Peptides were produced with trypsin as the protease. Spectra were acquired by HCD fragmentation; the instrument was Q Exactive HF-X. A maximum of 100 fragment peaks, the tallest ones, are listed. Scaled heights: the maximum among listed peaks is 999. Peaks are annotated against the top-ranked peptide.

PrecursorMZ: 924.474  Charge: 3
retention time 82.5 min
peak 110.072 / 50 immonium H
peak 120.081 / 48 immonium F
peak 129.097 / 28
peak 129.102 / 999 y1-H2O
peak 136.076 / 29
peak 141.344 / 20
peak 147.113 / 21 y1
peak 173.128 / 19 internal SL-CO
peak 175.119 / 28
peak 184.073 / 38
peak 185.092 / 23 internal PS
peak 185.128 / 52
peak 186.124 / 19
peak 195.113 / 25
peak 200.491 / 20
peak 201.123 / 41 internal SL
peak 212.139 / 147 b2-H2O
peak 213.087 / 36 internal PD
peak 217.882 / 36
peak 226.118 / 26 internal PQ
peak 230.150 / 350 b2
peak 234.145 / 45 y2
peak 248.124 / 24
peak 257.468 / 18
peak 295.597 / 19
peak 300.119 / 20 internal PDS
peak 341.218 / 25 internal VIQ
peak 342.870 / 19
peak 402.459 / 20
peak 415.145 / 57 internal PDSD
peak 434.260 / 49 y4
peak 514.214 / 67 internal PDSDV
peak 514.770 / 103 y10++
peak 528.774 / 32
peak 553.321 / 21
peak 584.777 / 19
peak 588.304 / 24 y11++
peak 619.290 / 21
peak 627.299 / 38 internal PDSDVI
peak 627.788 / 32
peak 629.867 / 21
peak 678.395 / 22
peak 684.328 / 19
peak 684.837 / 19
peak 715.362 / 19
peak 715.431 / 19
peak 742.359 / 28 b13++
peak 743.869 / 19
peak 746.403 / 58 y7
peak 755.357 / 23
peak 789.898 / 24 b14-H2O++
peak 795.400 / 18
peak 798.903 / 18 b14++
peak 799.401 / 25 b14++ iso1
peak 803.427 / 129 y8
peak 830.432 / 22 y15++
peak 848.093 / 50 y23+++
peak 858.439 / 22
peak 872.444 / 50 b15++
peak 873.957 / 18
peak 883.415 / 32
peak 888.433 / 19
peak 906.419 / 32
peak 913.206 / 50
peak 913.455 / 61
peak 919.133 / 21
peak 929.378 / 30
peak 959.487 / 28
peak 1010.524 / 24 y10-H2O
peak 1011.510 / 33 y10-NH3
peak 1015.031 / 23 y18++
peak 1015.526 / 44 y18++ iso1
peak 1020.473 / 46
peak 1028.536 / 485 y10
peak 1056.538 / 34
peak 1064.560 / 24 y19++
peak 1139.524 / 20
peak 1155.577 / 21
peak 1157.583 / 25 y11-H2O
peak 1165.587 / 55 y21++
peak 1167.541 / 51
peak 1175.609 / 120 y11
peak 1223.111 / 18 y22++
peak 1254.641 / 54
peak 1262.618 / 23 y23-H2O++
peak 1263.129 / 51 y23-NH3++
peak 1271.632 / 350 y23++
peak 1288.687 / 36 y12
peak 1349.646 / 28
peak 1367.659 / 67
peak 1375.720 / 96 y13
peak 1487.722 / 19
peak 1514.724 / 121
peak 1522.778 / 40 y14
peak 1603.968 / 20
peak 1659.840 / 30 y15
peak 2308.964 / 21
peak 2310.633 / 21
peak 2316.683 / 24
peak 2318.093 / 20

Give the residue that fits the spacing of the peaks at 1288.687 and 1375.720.
They sit 87.033 apart, and that matches serine (S) (residue mass 87.032).

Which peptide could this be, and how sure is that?
1) TKPDSDVIQQHFSLFPQGPSQSLSK (99%)